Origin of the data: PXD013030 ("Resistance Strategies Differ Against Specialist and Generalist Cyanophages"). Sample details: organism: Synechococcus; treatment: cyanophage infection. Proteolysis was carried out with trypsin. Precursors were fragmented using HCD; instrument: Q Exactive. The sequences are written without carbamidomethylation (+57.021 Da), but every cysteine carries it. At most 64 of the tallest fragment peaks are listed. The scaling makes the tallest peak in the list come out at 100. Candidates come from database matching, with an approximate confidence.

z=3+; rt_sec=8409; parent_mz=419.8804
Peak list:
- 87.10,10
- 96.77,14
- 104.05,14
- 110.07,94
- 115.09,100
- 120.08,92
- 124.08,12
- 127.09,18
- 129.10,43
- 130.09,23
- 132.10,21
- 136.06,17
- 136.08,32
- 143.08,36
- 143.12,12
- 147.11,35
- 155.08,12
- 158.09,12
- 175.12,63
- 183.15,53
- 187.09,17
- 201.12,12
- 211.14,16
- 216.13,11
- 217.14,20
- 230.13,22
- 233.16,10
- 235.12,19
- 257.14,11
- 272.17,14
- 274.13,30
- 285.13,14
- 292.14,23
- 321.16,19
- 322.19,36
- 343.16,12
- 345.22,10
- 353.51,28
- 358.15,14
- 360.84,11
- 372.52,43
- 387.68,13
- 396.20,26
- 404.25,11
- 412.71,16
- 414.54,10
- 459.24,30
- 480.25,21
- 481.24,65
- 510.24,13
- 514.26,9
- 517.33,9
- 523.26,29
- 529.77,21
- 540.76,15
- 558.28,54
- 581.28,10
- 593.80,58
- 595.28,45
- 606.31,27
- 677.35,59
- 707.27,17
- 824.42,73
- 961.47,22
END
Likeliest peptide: AAGPHFAFHFR
Assignment confidence: confident
Alternative assignments: -
PTMs: none
Formula: C61H80N18O12
Explained intensity: 62%
Bond coverage: 10 of 10
Neutral mass: 1256.619 Da
Order not shown by the fragments: none
Identified fragments:
  110.07 immonium H
  115.09 a2
  120.08 immonium F
  127.09 int GP-CO
  143.08 b2
  155.08 int GP
  158.09 y1-NH3
  175.12 y1
  230.13 y3++
  235.12 int PH
  257.14 int HF-CO
  285.13 int HF
  292.14 int GPH
  322.19 y2
  353.51 y8+++
  372.52 y9+++
  396.20 y10+++
  412.71 y6++
  459.24 y3
  481.24 y7++
  529.77 y8++
  558.28 y9++
  581.28 b6
  593.80 y10++
  606.31 y4
  677.35 y5
  824.42 y6
  961.47 y7